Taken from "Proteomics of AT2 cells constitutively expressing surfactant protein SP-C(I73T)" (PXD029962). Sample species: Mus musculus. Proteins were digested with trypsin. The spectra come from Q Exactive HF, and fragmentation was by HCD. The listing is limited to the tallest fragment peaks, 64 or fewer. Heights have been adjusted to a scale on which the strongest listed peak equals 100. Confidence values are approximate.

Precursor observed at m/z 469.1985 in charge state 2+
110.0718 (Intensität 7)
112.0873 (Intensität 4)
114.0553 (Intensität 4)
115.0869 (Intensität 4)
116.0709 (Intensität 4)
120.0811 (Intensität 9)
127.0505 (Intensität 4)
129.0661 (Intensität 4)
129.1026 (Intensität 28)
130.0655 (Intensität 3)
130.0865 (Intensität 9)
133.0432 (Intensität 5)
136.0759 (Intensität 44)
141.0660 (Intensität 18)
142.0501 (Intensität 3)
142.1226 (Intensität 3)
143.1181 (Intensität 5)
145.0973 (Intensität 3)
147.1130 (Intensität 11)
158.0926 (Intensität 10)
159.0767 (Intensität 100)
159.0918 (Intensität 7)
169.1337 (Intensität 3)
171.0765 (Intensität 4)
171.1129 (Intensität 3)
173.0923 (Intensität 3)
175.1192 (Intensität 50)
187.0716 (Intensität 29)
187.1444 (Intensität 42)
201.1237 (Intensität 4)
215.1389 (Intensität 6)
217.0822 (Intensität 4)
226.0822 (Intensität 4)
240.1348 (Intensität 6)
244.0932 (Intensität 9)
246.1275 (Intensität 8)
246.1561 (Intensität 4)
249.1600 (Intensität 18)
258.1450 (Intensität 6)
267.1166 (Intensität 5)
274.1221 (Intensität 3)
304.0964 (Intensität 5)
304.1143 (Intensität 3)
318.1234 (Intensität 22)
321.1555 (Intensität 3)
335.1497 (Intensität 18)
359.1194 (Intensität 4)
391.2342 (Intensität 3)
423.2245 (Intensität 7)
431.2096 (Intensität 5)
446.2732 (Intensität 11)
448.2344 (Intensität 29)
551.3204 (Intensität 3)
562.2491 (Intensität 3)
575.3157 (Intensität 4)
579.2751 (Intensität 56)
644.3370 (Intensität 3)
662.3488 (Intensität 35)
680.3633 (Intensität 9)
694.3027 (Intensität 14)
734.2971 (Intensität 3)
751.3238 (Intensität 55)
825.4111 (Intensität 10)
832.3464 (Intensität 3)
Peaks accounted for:
175.1192	y1
335.1497	y2
448.2344	y3
579.2751	y4
694.3027	y5
751.3238	y6
187.0716	b2
244.0932	b3
359.1194	b4
158.0926	y1-NH3
318.1234	y2-NH3
431.2096	y3-NH3
562.2491	y4-NH3
734.2971	y6-NH3
226.0822	b3-H2O
159.0767	a2
129.0661	internal AG
246.1275	internal LC(cam)-CO
274.1221	internal LC(cam)
304.0964	internal GDM
112.0873	immonium R-NH3
133.0432	immonium C(cam)
First choice: DAGDMLC(cam)R
Estimated confidence: 0.99
Lower-ranked matches: none in contention
PTMs: carbamidomethylation on C7 | Share of listed intensity explained: 55% | Protein's organism: Mus musculus | Observed mass: 936.382 Da | Residues whose order the peaks leave open: D1-A2
Likely interfering peptide: LYSESLAR, 2+, precursor 469.75. Ions: y2 246.1561, y4 446.2732, y5 575.3157, y6 662.3488, y7 825.4111